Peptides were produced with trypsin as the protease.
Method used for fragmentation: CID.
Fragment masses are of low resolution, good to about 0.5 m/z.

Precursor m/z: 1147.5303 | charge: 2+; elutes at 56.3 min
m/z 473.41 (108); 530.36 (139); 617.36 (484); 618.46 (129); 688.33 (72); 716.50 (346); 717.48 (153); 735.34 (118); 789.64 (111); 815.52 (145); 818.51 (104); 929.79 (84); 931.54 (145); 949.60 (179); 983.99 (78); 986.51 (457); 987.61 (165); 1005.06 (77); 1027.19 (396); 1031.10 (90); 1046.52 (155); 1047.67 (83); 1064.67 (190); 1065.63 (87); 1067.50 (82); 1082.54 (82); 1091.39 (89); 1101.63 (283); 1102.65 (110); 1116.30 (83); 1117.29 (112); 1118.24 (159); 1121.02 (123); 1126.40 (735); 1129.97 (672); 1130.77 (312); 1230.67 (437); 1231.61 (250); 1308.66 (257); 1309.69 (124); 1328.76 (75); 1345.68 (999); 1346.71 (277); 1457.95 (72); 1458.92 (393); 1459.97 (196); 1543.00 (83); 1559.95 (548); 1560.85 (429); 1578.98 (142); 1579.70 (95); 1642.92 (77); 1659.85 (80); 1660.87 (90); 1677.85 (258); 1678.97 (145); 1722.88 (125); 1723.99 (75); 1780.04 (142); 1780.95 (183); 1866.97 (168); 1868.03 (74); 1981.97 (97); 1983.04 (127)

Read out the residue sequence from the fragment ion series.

A precursor at m/z 1147.5303 with charge 2+ means a neutral mass of 2293.046 Da.

Reading the y ions from the C-terminus, with water plus a proton (19.018) as the start:
y? 473.41: +454.39 = a gap of unknown composition
y? 530.36: +56.95 = G
y? 617.36: +87.00 = S
y? 716.50: +99.14 = V
y? 815.52: +99.02 = V
y? 986.51: +170.99 = a gap (could be G + N, in either order)
y? 1101.63: +115.12 = D
y? 1230.67: +129.04 = E
y? 1345.68: +115.01 = D
y? 1458.92: +113.24 = L/I
y? 1559.95: +101.03 = T
y? 1722.88: +162.93 = Y
y? 1780.04: +57.16 = G
y? 1866.97: +86.93 = S
y? 1981.97: +115.00 = D
From the last y ion to the whole peptide (MH+): 312.08 = a gap consistent with R + R

Series: b; read from: N-terminus; start: a proton (1.007):
b? 735.34: +734.33 = a gap of unknown composition
b? 949.60: +214.26 = a gap (could be D + V, or L/I + T, in either order)
b? 1064.67: +115.07 = D
b? 1308.66: +243.99 = a gap (could be D + E, or F + P, or L/I + M, or M(+15.99) + P, in either order)
b? 1677.85: +369.19 = a gap of unknown composition

That gives [gap 312.08]DSGYTLDED[gap 170.99]VVSG[gap 454.39]; these steps do not settle the rest. I and L are not distinguished.

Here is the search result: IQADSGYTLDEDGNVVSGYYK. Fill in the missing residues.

IQA accounts for the 312.08 gap (calc. 312.180).
GN accounts for the 170.99 gap (calc. 171.064).
YYK accounts for the 454.39 gap (calc. 454.222).
Its calculated mass is 2293.039 Da, and the precursor gives 2293.046.

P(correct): 99%
Peaks accounted for: 1345.68 -> y12; 1559.95 -> y14; 617.36 -> y5; 986.51 -> y9; 1230.67 -> y11; 1560.85 -> y14 isotope; 1027.19 -> y19++; 1458.92 -> y13; 716.50 -> y6; 1101.63 -> y10; 1346.71 -> y12 isotope; 1677.85 -> b16; 1308.66 -> b12; 1231.61 -> y11 isotope; 1459.97 -> y13 isotope; 1064.67 -> b10; 1780.95 -> y16 isotope; 949.60 -> b9; 1866.97 -> y17; 987.61 -> y9 isotope; 1046.52 -> b10-H2O; 815.52 -> y7; 1678.97 -> b16 isotope; 931.54 -> b9-H2O; 1780.04 -> y16; 530.36 -> y4; 618.46 -> y5 isotope; 1983.04 -> y18 isotope; 1722.88 -> y15; 1309.69 -> b12 isotope; 735.34 -> b7; 1102.65 -> y10 isotope; 473.41 -> y3; 818.51 -> b8-H2O; 1981.97 -> y18; 1660.87 -> b16-NH3; 1091.39 -> y20++; 1065.63 -> b10 isotope; 1047.67 -> b10-H2O isotope; 1659.85 -> b16-H2O; 1328.76 -> y12-NH3; 1723.99 -> y15 isotope; 1868.03 -> y17 isotope